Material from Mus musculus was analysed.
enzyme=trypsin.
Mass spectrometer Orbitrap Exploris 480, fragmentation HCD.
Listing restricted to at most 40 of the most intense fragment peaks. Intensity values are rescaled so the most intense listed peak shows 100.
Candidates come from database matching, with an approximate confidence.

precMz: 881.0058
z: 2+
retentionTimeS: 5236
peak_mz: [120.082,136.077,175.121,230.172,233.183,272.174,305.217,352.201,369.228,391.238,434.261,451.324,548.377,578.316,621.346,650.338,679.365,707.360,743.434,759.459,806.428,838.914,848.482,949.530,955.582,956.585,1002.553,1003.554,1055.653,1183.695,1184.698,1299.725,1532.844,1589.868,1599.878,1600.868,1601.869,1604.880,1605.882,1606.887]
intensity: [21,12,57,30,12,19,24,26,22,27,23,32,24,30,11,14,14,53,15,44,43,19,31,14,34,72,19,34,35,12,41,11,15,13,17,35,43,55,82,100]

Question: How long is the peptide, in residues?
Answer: A total of 14 residues.

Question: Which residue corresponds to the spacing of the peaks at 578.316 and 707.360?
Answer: Taking the difference yields 129.044, in agreement with glutamate (E), residue mass 129.043.

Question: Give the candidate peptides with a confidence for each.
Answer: (tmtpro)-GTDEVPVPPPVPPR
Est. probability: 99%
Alternatives: none

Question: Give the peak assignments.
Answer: y1 175.121 | y2 272.174 | cleaved tag 305.217 | y3-NH3 352.201 | y3 369.228 | int. PVPP 391.238 | b3 578.316 | a4 679.365 | b4 707.360 | y7 759.459 | b5 806.428 | y9 955.582 | b7 1002.553 | y11 1183.695